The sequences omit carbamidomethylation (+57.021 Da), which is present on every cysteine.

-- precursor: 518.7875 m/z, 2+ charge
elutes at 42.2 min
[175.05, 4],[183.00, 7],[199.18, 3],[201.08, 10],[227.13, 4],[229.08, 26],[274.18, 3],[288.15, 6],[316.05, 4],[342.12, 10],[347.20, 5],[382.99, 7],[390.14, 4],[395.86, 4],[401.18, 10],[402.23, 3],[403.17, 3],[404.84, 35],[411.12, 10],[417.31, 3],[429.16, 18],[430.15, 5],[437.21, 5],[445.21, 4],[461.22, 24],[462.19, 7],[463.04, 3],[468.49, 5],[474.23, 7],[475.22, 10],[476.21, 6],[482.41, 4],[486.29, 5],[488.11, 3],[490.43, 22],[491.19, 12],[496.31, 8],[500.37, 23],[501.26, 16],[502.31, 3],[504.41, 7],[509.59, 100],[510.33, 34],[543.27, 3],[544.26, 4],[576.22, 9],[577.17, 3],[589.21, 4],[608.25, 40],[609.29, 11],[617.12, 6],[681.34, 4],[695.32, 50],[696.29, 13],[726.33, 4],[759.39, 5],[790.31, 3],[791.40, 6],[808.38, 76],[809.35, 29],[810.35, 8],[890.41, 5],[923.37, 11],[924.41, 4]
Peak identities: 201.08 a2, 229.08 b2, 342.12 b3, 347.20 y3, 401.18 a4, 404.84 y7++, 411.12 b4-H2O, 429.16 b4, 430.15 b4 isotope, 461.22 y4, 509.59 precursor-H2O++, 576.22 b5, 577.17 b5 isotope, 608.25 y5, 609.29 y5 isotope, 695.32 y6, 696.29 y6 isotope, 759.39 b7-H2O, 790.31 y7-H2O, 791.40 y7-NH3, 808.38 y7, 809.35 y7 isotope, 890.41 b8, 923.37 y8, 924.41 y8 isotope
Top candidate: LDLSFNSLK (confidence 0.99)
PTMs: none
Calculated monoisotopic mass: 1035.5601 Da
Explained intensity: 65%
Bonds covered: 7 of 8
Order not fixed by the main ion series: S7-L8

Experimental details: The sample: run type: standard; material: synthetic tryptic peptide pool. Acquired on Orbitrap Fusion ETD with CID. Low-resolution MS/MS; allow 0.5 m/z on fragment masses. These are synthetic peptides, not a digest.